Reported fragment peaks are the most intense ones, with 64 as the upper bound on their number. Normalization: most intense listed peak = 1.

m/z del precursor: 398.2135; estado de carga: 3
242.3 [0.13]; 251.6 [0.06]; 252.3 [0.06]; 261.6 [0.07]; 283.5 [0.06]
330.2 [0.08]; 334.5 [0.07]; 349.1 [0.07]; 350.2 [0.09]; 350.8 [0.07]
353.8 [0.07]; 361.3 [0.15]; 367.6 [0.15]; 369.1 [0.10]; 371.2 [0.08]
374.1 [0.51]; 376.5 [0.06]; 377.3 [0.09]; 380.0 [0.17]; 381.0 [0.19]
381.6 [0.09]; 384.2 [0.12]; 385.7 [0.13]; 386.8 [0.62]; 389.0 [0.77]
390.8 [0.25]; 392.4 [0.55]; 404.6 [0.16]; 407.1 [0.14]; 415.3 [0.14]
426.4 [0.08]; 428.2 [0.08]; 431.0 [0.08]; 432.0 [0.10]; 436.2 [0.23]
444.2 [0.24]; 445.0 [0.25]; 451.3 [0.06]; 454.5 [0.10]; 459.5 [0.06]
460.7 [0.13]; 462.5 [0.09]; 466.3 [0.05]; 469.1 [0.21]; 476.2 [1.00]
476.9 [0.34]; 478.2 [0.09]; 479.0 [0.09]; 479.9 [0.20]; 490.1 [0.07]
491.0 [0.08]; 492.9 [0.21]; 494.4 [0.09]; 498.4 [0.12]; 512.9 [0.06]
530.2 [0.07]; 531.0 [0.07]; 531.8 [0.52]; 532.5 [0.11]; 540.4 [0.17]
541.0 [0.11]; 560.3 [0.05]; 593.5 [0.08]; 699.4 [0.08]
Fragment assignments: y8++ 476.2 | precursor-H2O+++ 392.4 | b2+ 242.3 | b7++ 385.7 | b6++ 350.2 | b6+ 699.4
Sequence: KLQTEVAEM(ox)K
Confidence: leaning
Neutral mass: 1191.619 Da

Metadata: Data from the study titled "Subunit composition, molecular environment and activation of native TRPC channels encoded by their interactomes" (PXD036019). The study covers Mus musculus and Rattus norvegicus. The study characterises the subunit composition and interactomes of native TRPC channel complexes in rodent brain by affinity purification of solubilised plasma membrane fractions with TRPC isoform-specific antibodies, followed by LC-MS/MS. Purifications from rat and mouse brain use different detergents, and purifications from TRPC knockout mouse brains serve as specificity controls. Conditions of this sample: material: brain plasma membrane-enriched fraction; extract: solubilised in ComplexioLyte CL-91. The protease used was trypsin. Fragment masses are of low resolution, good to about 0.5 m/z.